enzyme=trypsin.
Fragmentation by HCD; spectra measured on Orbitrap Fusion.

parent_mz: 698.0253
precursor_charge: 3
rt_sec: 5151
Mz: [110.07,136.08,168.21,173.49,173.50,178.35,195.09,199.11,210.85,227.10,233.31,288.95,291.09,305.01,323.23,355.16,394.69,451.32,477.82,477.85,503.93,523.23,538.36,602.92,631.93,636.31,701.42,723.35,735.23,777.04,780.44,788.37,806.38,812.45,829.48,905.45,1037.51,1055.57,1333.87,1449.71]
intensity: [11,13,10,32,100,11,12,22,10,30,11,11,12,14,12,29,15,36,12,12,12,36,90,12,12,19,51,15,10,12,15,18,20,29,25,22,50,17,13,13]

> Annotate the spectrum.
- y1, 451.32
- y2, 538.36
- y3, 701.42
- y4, 829.48
- y6, 1055.57
- b2, 195.09
- b6, 523.23
- b7, 636.31
- b8, 723.35
- b11, 1037.51
- y4-17, 812.45
- b9-18, 806.38
- b10-18, 905.45
- internal PE-28, 199.11
- internal PE, 227.10
- internal PEQ, 355.16
- imm. H, 110.07
- imm. Y, 136.08

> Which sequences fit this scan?
HGAGAEISTVNPEQYSK[TMTpro]
Confidence in the match: near certain, 99%
Lower-ranked matches: none close

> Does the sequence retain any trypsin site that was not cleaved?
No.

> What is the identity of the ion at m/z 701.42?
The ion observed at m/z 701.42 is y3. It represents the last 3 residues (YSK), charge 1+.